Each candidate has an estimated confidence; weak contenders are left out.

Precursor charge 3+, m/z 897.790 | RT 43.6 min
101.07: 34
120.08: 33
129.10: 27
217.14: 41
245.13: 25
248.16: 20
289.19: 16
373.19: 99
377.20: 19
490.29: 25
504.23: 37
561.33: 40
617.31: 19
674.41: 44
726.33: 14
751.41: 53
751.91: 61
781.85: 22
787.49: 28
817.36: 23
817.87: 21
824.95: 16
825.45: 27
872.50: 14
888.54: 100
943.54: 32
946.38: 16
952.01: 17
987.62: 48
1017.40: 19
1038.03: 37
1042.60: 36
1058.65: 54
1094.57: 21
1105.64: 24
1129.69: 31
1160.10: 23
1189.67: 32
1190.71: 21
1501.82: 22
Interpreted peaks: y2 +TK 248.16, y3 +E 377.20, y4 +L 490.29, y5 +A 561.33, y6 +L 674.41, y7 +I 787.49, y8 +T 888.54, y9 +V 987.62, y10 +A 1058.65, y11 +A 1129.69, y18(2+) 952.01, y20(2+) +GD 1038.03, y21(2+) +L 1094.57, y22(2+) +M 1160.10, b2 +ML 245.13, b3 +Q 373.19, b4 +M 504.23, b5 +L 617.31, b14(2+) 781.85, b15(2+) +A 817.36, y1-H2O 129.10, a2 217.14, Q immonium 101.07
Putative peptide: MLQMLGDSKEDADQAAVTILALETK (prob. 0.99)
Modified residues: none
Elemental formula: C114H195N29O41S2
Intensity explained: 65%
Bond coverage: 15 of 24
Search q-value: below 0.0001
From protein: Endothelin-converting enzyme 1 (Celly_1578, F0RA58)
Residues whose order the peaks leave open: M1-L2, G6-D7, S8-Q14, T24-K25
Looks chimeric with: KMSALLDLAVFPGNQGGPLEHIIAAK [z=3] - y3 289.19, b8 872.50, b9 943.54, b10 1042.60, y11 1105.64, b11 1189.67, y15 1501.82

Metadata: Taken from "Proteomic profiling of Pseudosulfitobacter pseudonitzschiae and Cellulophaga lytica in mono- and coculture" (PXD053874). Species listed for the study: Cellulophaga lytica and Pseudosulfitobacter pseudonitzschiae. The study examines how coculture on agar affects the proteomes of the marine bacteria Pseudosulfitobacter pseudonitzschiae SW and Cellulophaga lytica PlyA2, which interact through microbial hitchhiking. Monocultures of each strain and cocultures were grown on rich marine agar, with four biological replicate plates per condition, and analysed by label-free shotgun proteomics. The sample: material: cells from agar colonies; medium: RMAR agar (1.2% agar). Proteins were subjected to digestion with trypsin. Spectra were acquired by HCD fragmentation; the instrument was Orbitrap Exploris 480.